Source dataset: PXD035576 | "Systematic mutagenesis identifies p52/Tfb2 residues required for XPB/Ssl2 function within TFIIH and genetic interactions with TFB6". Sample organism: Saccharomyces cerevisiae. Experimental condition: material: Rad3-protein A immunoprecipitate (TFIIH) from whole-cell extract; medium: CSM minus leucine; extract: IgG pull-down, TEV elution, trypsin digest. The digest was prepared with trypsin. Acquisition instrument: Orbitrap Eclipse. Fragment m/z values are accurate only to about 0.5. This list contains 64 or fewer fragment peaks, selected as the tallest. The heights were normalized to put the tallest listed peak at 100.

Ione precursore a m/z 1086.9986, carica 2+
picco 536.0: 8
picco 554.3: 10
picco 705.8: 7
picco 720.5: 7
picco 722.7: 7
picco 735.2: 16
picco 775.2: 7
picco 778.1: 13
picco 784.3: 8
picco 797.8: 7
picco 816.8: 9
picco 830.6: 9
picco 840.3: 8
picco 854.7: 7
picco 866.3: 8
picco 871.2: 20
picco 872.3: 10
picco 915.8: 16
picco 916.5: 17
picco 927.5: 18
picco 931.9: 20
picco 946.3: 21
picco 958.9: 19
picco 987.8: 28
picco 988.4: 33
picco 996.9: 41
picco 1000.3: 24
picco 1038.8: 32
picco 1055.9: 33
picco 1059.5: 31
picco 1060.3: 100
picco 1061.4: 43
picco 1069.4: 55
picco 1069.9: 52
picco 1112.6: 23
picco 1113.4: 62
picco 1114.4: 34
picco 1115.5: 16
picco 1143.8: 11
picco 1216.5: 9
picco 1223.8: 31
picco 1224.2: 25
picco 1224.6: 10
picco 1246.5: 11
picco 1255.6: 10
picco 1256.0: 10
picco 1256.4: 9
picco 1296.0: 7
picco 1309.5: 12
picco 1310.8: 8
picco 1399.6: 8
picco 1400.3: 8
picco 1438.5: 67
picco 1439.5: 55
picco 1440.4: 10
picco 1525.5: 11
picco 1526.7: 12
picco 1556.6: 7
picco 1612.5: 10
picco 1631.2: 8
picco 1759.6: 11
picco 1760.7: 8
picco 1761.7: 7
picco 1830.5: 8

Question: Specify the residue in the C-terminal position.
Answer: Y, tyrosine.

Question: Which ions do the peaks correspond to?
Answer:
y6: 735.2
y9: 1060.3
y10: 1246.5
y13++: 816.8
y15: 1830.5
y15++: 915.8
b9: 927.5
b10: 1113.4
b13: 1438.5
b14: 1525.5
b15: 1612.5
b16: 1759.6
b18++: 996.9
b15-H2O++: 797.8
a8: 784.3
y9 iso1: 1061.4
b10 iso1: 1114.4
b13 iso1: 1439.5
b14 iso1: 1526.7
b16 iso1: 1760.7

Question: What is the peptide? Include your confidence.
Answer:
  ALGTPTDRDWPEVSSFMTY [very strong]

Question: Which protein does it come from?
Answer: Serine/threonine-protein kinase KIN28 (KIN28, P06242), residues 220 to 238.

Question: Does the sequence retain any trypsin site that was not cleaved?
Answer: 1 found, after R8.